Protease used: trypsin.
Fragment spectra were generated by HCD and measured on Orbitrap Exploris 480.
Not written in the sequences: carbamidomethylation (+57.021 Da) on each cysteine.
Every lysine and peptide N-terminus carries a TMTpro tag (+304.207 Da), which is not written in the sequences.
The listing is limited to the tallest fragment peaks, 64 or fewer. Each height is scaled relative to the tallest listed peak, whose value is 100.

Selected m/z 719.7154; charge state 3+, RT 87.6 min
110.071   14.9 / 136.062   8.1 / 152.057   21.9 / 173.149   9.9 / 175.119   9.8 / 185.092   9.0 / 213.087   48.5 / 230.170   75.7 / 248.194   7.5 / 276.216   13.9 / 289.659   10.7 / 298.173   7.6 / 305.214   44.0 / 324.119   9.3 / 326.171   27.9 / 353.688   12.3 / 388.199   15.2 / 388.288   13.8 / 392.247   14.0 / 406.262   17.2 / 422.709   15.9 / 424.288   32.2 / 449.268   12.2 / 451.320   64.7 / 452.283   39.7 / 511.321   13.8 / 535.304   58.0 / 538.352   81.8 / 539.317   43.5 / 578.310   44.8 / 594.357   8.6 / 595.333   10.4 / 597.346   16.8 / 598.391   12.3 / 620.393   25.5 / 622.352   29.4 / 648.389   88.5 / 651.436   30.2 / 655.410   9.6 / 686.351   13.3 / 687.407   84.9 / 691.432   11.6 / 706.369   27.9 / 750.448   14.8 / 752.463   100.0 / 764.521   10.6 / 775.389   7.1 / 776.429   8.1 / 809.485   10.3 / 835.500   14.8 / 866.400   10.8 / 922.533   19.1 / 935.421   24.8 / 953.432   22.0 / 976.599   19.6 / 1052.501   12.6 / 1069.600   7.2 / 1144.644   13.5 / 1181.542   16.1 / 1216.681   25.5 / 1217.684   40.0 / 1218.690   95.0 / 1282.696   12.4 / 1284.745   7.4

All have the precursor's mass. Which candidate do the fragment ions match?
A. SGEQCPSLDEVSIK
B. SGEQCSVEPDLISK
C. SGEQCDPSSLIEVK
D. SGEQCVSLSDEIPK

SGEQCSVEPDLISK, listed as B. b and y ions that find a matching peak: 7 for A, 13 for B, 6 for C and 7 for D.

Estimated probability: 99%
Matched peaks:
538.352 → y2
451.320 → y1
578.310 → b3
305.214 → tag ion
651.436 → y3
706.369 → b4
326.171 → internal VEP
935.421 → b6-H2O
953.432 → b6
976.599 → y6
1181.542 → b8
392.247 → b1
1052.501 → b7
449.268 → b2
866.400 → b5
764.521 → y4